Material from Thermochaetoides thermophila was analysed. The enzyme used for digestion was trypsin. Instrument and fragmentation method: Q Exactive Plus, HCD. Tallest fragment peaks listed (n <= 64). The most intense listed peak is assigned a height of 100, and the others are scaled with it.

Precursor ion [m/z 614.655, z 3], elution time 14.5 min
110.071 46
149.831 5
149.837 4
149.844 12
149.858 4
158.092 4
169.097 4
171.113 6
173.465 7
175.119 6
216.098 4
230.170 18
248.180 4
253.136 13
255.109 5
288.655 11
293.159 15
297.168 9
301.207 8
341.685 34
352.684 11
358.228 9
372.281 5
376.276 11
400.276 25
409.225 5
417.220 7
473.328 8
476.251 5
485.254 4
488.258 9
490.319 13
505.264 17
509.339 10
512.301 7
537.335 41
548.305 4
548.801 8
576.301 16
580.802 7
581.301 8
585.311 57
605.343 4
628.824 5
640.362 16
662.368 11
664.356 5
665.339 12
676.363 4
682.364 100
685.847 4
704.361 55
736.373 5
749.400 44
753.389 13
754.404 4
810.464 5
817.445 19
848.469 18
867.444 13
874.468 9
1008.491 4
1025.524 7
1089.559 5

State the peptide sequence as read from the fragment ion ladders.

Precursor m/z 614.655 at 3+ works out to 1840.943 Da neutral mass.

y series, read from the C-terminus, beginning at water plus a proton (19.018):
y1 175.119: +156.101 = R
y? 417.220: +242.101 = a gap, perhaps N + Q
y? 488.258: +71.038 = A
y? 585.311: +97.053 = P
y? 682.364: +97.053 = P
y? 867.444: +185.080 = a gap, perhaps A + N, or G + Q
Spacing between the final y ion and MH+: 974.51 = a gap, left open

For the b series, read from the N-terminus and start from a proton (1.007):
b1 358.228: +357.221 = Q with the terminal +229.16
b2 505.264: +147.036 = M(+15.99)
b3 576.301: +71.037 = A
b4 704.361: +128.060 = Q
b5 817.445: +113.084 = L/I
b6 874.468: +57.023 = G
b8 1089.559: +215.091 = a gap, perhaps N + T, or Q + S

From b 874.468, y 867.444 and the neutral mass: 101.05 = T
From b 1089.559, y 867.444 and the neutral mass: 114.05 = N
From b 1089.559, y 682.364 and the neutral mass: 71.03 = A

So far the sequence reads (tmt)-QM(ox)AQLGTNAPPA(242.101 Da)R, with masses in place of the unread parts. Mass does not tell L from I, so L stands for either.

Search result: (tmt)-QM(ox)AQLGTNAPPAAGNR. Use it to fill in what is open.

242.101: AGN, 242.102 by calculation
The whole peptide comes to 1840.942 Da, against 1840.943 measured.

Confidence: firm, 99%
Peak annotations:
y1: 175.119
y4: 417.220
y5: 488.258
y6: 585.311
y6^2: 293.159
y7: 682.364
y7^2: 341.685
y9: 867.444
b1: 358.228
b2: 505.264
b3: 576.301
b4: 704.361
b5: 817.445
b6: 874.468
b8: 1089.559
y1-NH3: 158.092
y7-NH3: 665.339
y8-NH3: 736.373
y11-NH3: 1008.491
b3-CH4SO: 512.301
b4-CH4SO: 640.362
b6-CH4SO: 810.464
a3: 548.305
a4: 676.363
int. AP: 169.097
int. LG: 171.113
int. TN: 216.098
intact tag: 230.170